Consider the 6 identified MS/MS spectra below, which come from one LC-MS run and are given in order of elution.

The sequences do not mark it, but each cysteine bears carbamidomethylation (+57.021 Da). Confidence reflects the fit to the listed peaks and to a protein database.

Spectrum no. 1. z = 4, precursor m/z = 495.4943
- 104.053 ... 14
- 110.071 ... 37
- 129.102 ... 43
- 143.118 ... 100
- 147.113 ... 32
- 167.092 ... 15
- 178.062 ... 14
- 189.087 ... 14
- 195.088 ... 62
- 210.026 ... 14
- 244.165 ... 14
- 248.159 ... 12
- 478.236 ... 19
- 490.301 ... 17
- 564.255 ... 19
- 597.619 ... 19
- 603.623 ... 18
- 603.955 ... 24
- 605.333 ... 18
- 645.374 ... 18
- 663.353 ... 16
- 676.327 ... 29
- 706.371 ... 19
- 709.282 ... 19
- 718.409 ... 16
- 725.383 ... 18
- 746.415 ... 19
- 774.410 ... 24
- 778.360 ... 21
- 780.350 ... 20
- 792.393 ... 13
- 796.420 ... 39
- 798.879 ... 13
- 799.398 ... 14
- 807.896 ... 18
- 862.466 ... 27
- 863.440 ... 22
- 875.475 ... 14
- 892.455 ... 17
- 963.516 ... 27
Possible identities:
1. GIGHEEGGAAHTGVTDK[+114.0429]TK, almost certain
Mods: a diglycine remnant of ubiquitin on K17 | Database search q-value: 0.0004 | Order not shown by the fragments: G1-I2, G3-H4, E5-H11, G13-V14
Explained peaks:
- 104.053 ... 14 (?)
- 110.071 ... 37 (immonium H)
- 129.102 ... 43 (y1-H2O)
- 143.118 ... 100 (a2)
- 147.113 ... 32 (y1)
- 167.092 ... 15 (?)
- 178.062 ... 14 (?)
- 189.087 ... 14 (?)
- 195.088 ... 62 (?)
- 210.026 ... 14 (?)
- 244.165 ... 14 (?)
- 248.159 ... 12 (y2)
- 478.236 ... 19 (?)
- 490.301 ... 17 (y3)
- 564.255 ... 19 (?)
- 597.619 ... 19 (?)
- 603.623 ... 18 (y17+++)
- 603.955 ... 24 (y17+++ 13C)
- 605.333 ... 18 (y4)
- 645.374 ... 18 (?)
- 663.353 ... 16 (?)
- 676.327 ... 29 (?)
- 706.371 ... 19 (y5)
- 709.282 ... 19 (?)
- 718.409 ... 16 (?)
- 725.383 ... 18 (?)
- 746.415 ... 19 (?)
- 774.410 ... 24 (?)
- 778.360 ... 21 (?)
- 780.350 ... 20 (?)
- 792.393 ... 13 (?)
- 796.420 ... 39 (?)
- 798.879 ... 13 (y15-H2O++)
- 799.398 ... 14 (?)
- 807.896 ... 18 (y15++)
- 862.466 ... 27 (y7)
- 863.440 ... 22 (?)
- 875.475 ... 14 (?)
- 892.455 ... 17 (?)
- 963.516 ... 27 (y8)

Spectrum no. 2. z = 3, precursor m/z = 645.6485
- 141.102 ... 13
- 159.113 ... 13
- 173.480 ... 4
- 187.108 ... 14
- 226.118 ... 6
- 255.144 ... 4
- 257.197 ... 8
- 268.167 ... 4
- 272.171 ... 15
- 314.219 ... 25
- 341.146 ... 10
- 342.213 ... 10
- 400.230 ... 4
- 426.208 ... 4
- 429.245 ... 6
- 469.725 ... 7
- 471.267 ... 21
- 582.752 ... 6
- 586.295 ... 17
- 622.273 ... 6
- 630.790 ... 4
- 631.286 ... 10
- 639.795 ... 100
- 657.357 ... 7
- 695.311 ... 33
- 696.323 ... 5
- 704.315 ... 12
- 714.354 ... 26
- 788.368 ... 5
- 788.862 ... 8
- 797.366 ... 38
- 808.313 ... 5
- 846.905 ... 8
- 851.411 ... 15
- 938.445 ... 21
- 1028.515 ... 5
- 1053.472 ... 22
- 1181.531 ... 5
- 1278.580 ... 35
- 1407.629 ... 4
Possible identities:
1. K[+114.0429]VSVEPQDSHQDAQPR, almost certain
Mods: a diglycine remnant of ubiquitin on K1 | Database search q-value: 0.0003 | Order not shown by the fragments: P15-R16
Explained peaks:
- 141.102 ... 13 (?)
- 159.113 ... 13 (int(VS-CO))
- 173.480 ... 4 (?)
- 187.108 ... 14 (int(VS))
- 226.118 ... 6 (int(PQ))
- 255.144 ... 4 (y2-NH3)
- 257.197 ... 8 (?)
- 268.167 ... 4 (?)
- 272.171 ... 15 (y2)
- 314.219 ... 25 (a2)
- 341.146 ... 10 (int(PQD))
- 342.213 ... 10 (b2)
- 400.230 ... 4 (y3)
- 426.208 ... 4 (y7++)
- 429.245 ... 6 (b3)
- 469.725 ... 7 (y8++)
- 471.267 ... 21 (y4)
- 582.752 ... 6 (y10-NH3++)
- 586.295 ... 17 (y5)
- 622.273 ... 6 (?)
- 630.790 ... 4 (y11-H2O++)
- 631.286 ... 10 (y11-NH3++)
- 639.795 ... 100 (y11++)
- 657.357 ... 7 (b5)
- 695.311 ... 33 (y12-H2O++)
- 696.323 ... 5 (?)
- 704.315 ... 12 (y12++)
- 714.354 ... 26 (y6)
- 788.368 ... 5 (y14-H2O++)
- 788.862 ... 8 (y14-H2O++ 13C)
- 797.366 ... 38 (y14++)
- 808.313 ... 5 (?)
- 846.905 ... 8 (y15++)
- 851.411 ... 15 (y7)
- 938.445 ... 21 (y8)
- 1028.515 ... 5 (?)
- 1053.472 ... 22 (y9)
- 1181.531 ... 5 (y10)
- 1278.580 ... 35 (y11)
- 1407.629 ... 4 (y12)

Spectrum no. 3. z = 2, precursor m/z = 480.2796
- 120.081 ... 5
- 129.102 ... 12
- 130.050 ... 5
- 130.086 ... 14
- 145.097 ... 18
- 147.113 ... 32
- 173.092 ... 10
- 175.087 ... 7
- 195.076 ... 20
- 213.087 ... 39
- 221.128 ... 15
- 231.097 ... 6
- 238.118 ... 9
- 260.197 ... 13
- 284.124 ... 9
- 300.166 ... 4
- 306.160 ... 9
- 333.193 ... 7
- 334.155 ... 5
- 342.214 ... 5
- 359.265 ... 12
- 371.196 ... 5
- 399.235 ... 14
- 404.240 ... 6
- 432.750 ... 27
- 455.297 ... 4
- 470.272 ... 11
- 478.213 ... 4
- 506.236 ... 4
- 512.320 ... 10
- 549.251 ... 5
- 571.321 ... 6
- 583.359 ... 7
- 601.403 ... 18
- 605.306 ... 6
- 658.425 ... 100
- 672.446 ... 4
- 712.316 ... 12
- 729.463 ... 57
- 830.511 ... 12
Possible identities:
1. [+42.0106]-STAGK[+114.0429]VIK, almost certain
Mods: acetylation on the N-terminus and a diglycine remnant of ubiquitin on K5 | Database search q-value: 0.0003 | Order not shown by the fragments: none
Explained peaks:
- 120.081 ... 5 (?)
- 129.102 ... 12 (y1-H2O)
- 130.050 ... 5 (b1)
- 130.086 ... 14 (y1-NH3)
- 145.097 ... 18 (int(TA-CO))
- 147.113 ... 32 (y1)
- 173.092 ... 10 (int(TA))
- 175.087 ... 7 (?)
- 195.076 ... 20 (?)
- 213.087 ... 39 (b2-H2O)
- 221.128 ... 15 (?)
- 231.097 ... 6 (b2)
- 238.118 ... 9 (?)
- 260.197 ... 13 (y2)
- 284.124 ... 9 (b3-H2O)
- 300.166 ... 4 (int(GK[+114.0429]))
- 306.160 ... 9 (?)
- 333.193 ... 7 (?)
- 334.155 ... 5 (?)
- 342.214 ... 5 (int(K[+114.0429]V))
- 359.265 ... 12 (y3)
- 371.196 ... 5 (?)
- 399.235 ... 14 (int(GK[+114.0429]V))
- 404.240 ... 6 (?)
- 432.750 ... 27 (?)
- 455.297 ... 4 (int(K[+114.0429]VI))
- 470.272 ... 11 (int(AGK[+114.0429]V))
- 478.213 ... 4 (?)
- 506.236 ... 4 (?)
- 512.320 ... 10 (int(GK[+114.0429]VI))
- 549.251 ... 5 (?)
- 571.321 ... 6 (?)
- 583.359 ... 7 (?)
- 601.403 ... 18 (y4)
- 605.306 ... 6 (?)
- 658.425 ... 100 (y5)
- 672.446 ... 4 (?)
- 712.316 ... 12 (?)
- 729.463 ... 57 (y6)
- 830.511 ... 12 (y7)

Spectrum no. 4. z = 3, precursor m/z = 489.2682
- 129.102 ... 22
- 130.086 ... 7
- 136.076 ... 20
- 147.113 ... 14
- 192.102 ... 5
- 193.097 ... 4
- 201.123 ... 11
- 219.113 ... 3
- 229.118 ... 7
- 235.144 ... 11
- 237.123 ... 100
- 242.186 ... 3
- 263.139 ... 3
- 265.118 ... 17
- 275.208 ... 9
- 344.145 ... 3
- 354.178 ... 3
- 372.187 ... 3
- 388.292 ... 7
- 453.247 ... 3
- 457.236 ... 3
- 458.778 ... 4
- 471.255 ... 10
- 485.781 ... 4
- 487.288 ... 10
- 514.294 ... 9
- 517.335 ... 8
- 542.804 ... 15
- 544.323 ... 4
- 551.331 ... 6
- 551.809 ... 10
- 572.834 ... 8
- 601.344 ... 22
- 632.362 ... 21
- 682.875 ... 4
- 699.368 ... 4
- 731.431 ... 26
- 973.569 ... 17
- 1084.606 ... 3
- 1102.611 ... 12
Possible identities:
1. TYVEK[+114.0429]VDELKK, almost certain
Mods: a diglycine remnant of ubiquitin on K5 | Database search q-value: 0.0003 | Order not shown by the fragments: none
Explained peaks:
- 129.102 ... 22 (y1-H2O)
- 130.086 ... 7 (y1-NH3)
- 136.076 ... 20 (immonium Y)
- 147.113 ... 14 (y1)
- 192.102 ... 5 (?)
- 193.097 ... 4 (?)
- 201.123 ... 11 (int(VE-CO))
- 219.113 ... 3 (?)
- 229.118 ... 7 (int(VE))
- 235.144 ... 11 (int(YV-CO))
- 237.123 ... 100 (a2)
- 242.186 ... 3 (int(LK))
- 263.139 ... 3 (int(YV))
- 265.118 ... 17 (b2)
- 275.208 ... 9 (y2)
- 344.145 ... 3 (int(VDE))
- 354.178 ... 3 (int(EK[+114.0429]-H2O))
- 372.187 ... 3 (int(EK[+114.0429]))
- 388.292 ... 7 (y3)
- 453.247 ... 3 (int(VEK[+114.0429]-H2O))
- 457.236 ... 3 (?)
- 458.778 ... 4 (?)
- 471.255 ... 10 (int(VEK[+114.0429]))
- 485.781 ... 4 (?)
- 487.288 ... 10 (y7++)
- 514.294 ... 9 (?)
- 517.335 ... 8 (y4)
- 542.804 ... 15 (y8-H2O++)
- 544.323 ... 4 (?)
- 551.331 ... 6 (?)
- 551.809 ... 10 (y8++)
- 572.834 ... 8 (?)
- 601.344 ... 22 (y9++)
- 632.362 ... 21 (y5)
- 682.875 ... 4 (y10++)
- 699.368 ... 4 (?)
- 731.431 ... 26 (y6)
- 973.569 ... 17 (y7)
- 1084.606 ... 3 (y8-H2O)
- 1102.611 ... 12 (y8)

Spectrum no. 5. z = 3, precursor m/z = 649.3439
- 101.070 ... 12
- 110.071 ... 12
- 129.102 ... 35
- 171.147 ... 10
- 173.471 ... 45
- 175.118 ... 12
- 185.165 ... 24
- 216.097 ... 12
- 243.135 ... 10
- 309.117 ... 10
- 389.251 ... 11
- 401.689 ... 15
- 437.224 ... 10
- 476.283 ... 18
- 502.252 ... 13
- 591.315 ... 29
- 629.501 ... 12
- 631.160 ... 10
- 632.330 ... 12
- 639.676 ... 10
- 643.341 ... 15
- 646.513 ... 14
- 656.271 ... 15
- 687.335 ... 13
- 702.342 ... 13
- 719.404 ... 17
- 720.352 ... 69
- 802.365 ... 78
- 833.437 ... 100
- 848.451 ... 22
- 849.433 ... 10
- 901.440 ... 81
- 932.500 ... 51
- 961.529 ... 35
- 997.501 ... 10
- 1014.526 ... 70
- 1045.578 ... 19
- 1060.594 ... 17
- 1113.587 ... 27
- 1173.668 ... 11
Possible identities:
1. KQSQSQDVLVLEDSK[+114.0429]K, almost certain
Mods: a diglycine remnant of ubiquitin on K15 | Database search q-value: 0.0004 | Order not shown by the fragments: K1-Q6, K15-K16
Explained peaks:
- 101.070 ... 12 (immonium Q)
- 110.071 ... 12 (?)
- 129.102 ... 35 (y1-H2O)
- 171.147 ... 10 (?)
- 173.471 ... 45 (?)
- 175.118 ... 12 (?)
- 185.165 ... 24 (?)
- 216.097 ... 12 (int(QS))
- 243.135 ... 10 (int(LE))
- 309.117 ... 10 (?)
- 389.251 ... 11 (y2)
- 401.689 ... 15 (b7++)
- 437.224 ... 10 (?)
- 476.283 ... 18 (y3)
- 502.252 ... 13 (?)
- 591.315 ... 29 (y4)
- 629.501 ... 12 (?)
- 631.160 ... 10 (?)
- 632.330 ... 12 (?)
- 639.676 ... 10 (?)
- 643.341 ... 15 (parent-H2O+++)
- 646.513 ... 14 (?)
- 656.271 ... 15 (?)
- 687.335 ... 13 (b6)
- 702.342 ... 13 (y5-H2O)
- 719.404 ... 17 (?)
- 720.352 ... 69 (y5)
- 802.365 ... 78 (b7)
- 833.437 ... 100 (y6)
- 848.451 ... 22 (?)
- 849.433 ... 10 (?)
- 901.440 ... 81 (b8)
- 932.500 ... 51 (y7)
- 961.529 ... 35 (?)
- 997.501 ... 10 (b9-NH3)
- 1014.526 ... 70 (b9)
- 1045.578 ... 19 (y8)
- 1060.594 ... 17 (?)
- 1113.587 ... 27 (b10)
- 1173.668 ... 11 (?)

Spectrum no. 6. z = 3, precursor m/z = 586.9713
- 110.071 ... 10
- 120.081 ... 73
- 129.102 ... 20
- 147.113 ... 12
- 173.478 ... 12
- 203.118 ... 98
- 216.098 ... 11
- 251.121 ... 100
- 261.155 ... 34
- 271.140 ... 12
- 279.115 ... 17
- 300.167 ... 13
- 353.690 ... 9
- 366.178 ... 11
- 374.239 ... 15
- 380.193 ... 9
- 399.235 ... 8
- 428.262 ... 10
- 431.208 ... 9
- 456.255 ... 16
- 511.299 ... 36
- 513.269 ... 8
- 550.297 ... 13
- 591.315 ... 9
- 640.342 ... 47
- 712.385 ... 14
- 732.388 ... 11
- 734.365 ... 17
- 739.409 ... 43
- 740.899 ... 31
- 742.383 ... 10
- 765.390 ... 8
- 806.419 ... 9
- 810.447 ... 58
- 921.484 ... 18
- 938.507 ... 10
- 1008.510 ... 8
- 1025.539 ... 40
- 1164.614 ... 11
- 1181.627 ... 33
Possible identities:
1. FMGK[+114.0429]GVSQAVEHINK, almost certain
Mods: a diglycine remnant of ubiquitin on K4 | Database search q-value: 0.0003 | Order not shown by the fragments: G5-V6
Explained peaks:
- 110.071 ... 10 (immonium H)
- 120.081 ... 73 (immonium F)
- 129.102 ... 20 (y1-H2O)
- 147.113 ... 12 (y1)
- 173.478 ... 12 (?)
- 203.118 ... 98 (?)
- 216.098 ... 11 (int(SQ))
- 251.121 ... 100 (a2)
- 261.155 ... 34 (y2)
- 271.140 ... 12 (?)
- 279.115 ... 17 (b2)
- 300.167 ... 13 (int(GK[+114.0429]))
- 353.690 ... 9 (?)
- 366.178 ... 11 (int(VEH))
- 374.239 ... 15 (y3)
- 380.193 ... 9 (int(EHI))
- 399.235 ... 8 (int(K[+114.0429]GV))
- 428.262 ... 10 (?)
- 431.208 ... 9 (int(MGK[+114.0429]))
- 456.255 ... 16 (int(GK[+114.0429]GV))
- 511.299 ... 36 (y4)
- 513.269 ... 8 (y9++)
- 550.297 ... 13 (?)
- 591.315 ... 9 (y11++)
- 640.342 ... 47 (y5)
- 712.385 ... 14 (y12++)
- 732.388 ... 11 (y13-NH3++)
- 734.365 ... 17 (b6)
- 739.409 ... 43 (y6)
- 740.899 ... 31 (y13++)
- 742.383 ... 10 (?)
- 765.390 ... 8 (?)
- 806.419 ... 9 (y14++)
- 810.447 ... 58 (y7)
- 921.484 ... 18 (y8-NH3)
- 938.507 ... 10 (y8)
- 1008.510 ... 8 (y9-NH3)
- 1025.539 ... 40 (y9)
- 1164.614 ... 11 (?)
- 1181.627 ... 33 (y11)

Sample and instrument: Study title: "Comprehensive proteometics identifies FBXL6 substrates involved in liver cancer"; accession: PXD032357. Species sampled: Mus musculus. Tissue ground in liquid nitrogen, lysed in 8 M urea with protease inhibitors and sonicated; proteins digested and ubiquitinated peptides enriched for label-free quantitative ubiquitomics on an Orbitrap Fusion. The sample: material: liver tissue; health: normal tissue. Cleavage enzyme: trypsin. Tandem mass spectra were obtained on Orbitrap Fusion by means of HCD fragmentation.